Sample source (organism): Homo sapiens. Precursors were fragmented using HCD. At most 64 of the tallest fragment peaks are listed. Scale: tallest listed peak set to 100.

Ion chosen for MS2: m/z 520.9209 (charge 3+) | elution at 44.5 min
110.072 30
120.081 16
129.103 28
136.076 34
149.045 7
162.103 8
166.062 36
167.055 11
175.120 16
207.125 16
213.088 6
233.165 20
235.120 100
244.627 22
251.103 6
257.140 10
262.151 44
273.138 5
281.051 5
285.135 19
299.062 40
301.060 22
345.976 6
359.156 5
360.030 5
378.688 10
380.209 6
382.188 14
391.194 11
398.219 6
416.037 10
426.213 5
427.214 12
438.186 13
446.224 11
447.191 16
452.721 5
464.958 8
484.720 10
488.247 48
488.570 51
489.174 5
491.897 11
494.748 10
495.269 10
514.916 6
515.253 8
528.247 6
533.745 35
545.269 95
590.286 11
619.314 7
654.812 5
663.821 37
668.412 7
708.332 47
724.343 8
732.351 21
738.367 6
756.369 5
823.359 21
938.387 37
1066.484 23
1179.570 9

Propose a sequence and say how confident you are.
PHFIKDDYGPESR (confidence 99%)

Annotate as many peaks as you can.
| m/z | ion |
|---|---|
| 110.072 | imm(H) |
| 120.081 | imm(F) |
| 136.076 | imm(Y) |
| 175.120 | y1 |
| 207.125 | a2 |
| 235.120 | b2 |
| 244.627 | y4++ |
| 257.140 | int. HF-CO |
| 262.151 | y2 |
| 273.138 | y5++ |
| 285.135 | int. HF |
| 359.156 | int. KDD |
| 382.188 | b3 |
| 391.194 | y3 |
| 398.219 | int. HFI |
| 427.214 | b7++ |
| 447.191 | int. YGPE |
| 488.247 | y4 |
| 488.570 | y12+++ |
| 495.269 | b4 |
| 514.916 | precursor-H2O+++ |
| 515.253 | precursor-H2O+++ M+1 |
| 528.247 | y5-NH3 |
| 533.745 | y9++ |
| 545.269 | y5 |
| 590.286 | y10++ |
| 654.812 | y11-H2O++ |
| 663.821 | y11++ |
| 708.332 | y6 |
| 732.351 | y12++ |
| 823.359 | y7 |
| 938.387 | y8 |
| 1066.484 | y9 |
| 1179.570 | y10 |